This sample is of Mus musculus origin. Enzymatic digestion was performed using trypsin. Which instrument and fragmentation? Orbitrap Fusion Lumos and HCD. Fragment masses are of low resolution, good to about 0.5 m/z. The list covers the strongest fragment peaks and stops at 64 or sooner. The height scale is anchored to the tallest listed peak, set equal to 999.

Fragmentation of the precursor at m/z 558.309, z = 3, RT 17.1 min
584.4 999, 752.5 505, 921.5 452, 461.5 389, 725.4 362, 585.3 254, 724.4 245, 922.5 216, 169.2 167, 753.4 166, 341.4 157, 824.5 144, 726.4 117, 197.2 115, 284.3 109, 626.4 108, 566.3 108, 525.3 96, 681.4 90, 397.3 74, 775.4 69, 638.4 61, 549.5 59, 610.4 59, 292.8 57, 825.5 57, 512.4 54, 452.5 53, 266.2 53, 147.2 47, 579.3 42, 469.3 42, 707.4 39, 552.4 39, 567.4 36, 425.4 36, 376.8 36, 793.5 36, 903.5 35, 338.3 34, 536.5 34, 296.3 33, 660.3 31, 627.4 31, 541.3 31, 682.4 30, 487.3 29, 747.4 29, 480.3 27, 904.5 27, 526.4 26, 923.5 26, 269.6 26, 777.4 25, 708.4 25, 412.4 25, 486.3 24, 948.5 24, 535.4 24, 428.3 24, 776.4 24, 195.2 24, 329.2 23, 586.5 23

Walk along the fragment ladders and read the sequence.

Precursor m/z 558.309, charge 3+, neutral mass 1671.905 Da.

y series, C-terminal end first, starting from the mass of water plus a proton (19.018):
y1 147.2: +128.2 = K/Q
y2 284.3: +137.1 = H
y3 397.3: +113.0 = L/I
y4 512.4: +115.1 = D
y5 626.4: +114.0 = N
y6 725.4: +99.0 = V
y7 824.5: +99.1 = V
y8 921.5: +97.0 = P
Beyond the last y ion, up to the whole peptide (MH+): 751.4 = a gap that this step does not resolve

b series from the N-terminal end, starting value H+ (1.007):
b? 412.4: +411.4 = a gap that this step does not resolve
b? 469.3: +56.9 = G
b? 584.4: +115.1 = D
b? 681.4: +97.0 = P
b? 752.5: +71.1 = A
b? 948.5: +196.0 = a gap that could be P + V

Putting the steps together: [gap 411.4]GDPAPVVNDLH(K/Q). This is not a full sequence. L stands for leucine or isoleucine, which have the same mass.

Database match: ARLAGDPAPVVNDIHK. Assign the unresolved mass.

Gap 411.4 -> ARLA (411.259)
Whole peptide: calculated 1671.906 Da, measured 1671.905.

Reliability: very high, 99%
What each peak is: 147.2: y1+; 284.3: y2+; 397.3: y3+; 512.4: y4+; 626.4: y5+; 725.4: y6+; 824.5: y7+; 921.5: y8+; 461.5: y8++; 412.4: b4+; 469.3: b5+; 584.4: b6+; 681.4: b7+; 752.5: b8+; 376.8: b8++; 425.4: b9++; 948.5: b10+; 266.2: y2-H2O+; 707.4: y6-H2O+; 903.5: y8-H2O+; 566.3: b6-H2O+; 724.4: a8+; 341.4: b7++ or b3+; 585.3: b6+ isotope; 627.4: y5+ isotope; 682.4: b7+ isotope; 726.4: y6+ isotope; 753.4: b8+ isotope; 825.5: y7+ isotope; 922.5: y8+ isotope